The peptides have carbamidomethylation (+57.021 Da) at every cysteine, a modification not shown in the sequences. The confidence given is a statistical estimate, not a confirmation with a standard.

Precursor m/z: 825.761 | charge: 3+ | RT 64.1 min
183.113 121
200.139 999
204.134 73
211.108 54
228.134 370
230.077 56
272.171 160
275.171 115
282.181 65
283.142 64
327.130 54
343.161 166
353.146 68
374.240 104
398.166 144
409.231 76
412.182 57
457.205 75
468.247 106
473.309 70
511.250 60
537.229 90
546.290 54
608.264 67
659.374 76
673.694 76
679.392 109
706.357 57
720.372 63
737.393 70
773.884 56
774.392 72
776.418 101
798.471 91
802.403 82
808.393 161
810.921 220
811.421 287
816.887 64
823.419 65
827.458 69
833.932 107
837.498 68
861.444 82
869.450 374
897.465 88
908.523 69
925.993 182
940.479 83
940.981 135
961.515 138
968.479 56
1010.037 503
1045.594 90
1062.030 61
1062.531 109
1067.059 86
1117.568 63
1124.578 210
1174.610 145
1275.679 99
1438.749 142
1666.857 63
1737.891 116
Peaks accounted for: none
Putative IDs: no reliable match
Neutral mass: 2474.261 Da

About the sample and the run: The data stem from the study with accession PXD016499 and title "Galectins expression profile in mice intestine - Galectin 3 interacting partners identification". The sample was prepared from Mus musculus. Conditions of this sample: strain: C57BL/6; material: jejunum enterocytes. The proteins were cleaved with trypsin. Peptides were fragmented with HCD.